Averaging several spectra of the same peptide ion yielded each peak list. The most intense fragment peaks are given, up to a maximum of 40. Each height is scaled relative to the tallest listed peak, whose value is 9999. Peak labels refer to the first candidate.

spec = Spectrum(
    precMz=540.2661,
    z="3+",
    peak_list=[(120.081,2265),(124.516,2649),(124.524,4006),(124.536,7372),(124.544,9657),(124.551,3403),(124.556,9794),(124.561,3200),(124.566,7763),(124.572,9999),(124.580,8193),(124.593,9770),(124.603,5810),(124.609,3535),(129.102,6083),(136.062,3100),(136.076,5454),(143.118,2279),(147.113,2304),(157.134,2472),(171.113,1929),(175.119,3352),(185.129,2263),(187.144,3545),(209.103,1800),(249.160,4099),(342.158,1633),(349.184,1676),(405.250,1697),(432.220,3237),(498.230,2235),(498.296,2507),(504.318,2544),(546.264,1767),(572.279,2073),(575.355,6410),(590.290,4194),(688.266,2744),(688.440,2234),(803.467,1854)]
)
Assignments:
  175.119 y_1
  349.184 y_3
  688.266 y_6
  405.250 b_3
  504.318 b_4
  575.355 b_5
  688.440 b_6
  803.467 b_7
  432.220 y_4-H3PO4
  590.290 y_6-H3PO4
  136.076 Y immonium
Candidate: KYIVALDQGTT(ph)SSR (confidence 75%) or KYIVALDQGT(ph)TSSR (confidence 10%) or KYIVALDQGTTSS(ph)R (confidence 5%)
Localization is not certain.
Protein match: Glycerol kinase (glpK, P0A6F3) | Protein positions: 5-18 | Species: Escherichia coli

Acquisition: Material from Escherichia coli was analysed. Fragmentation used: HCD.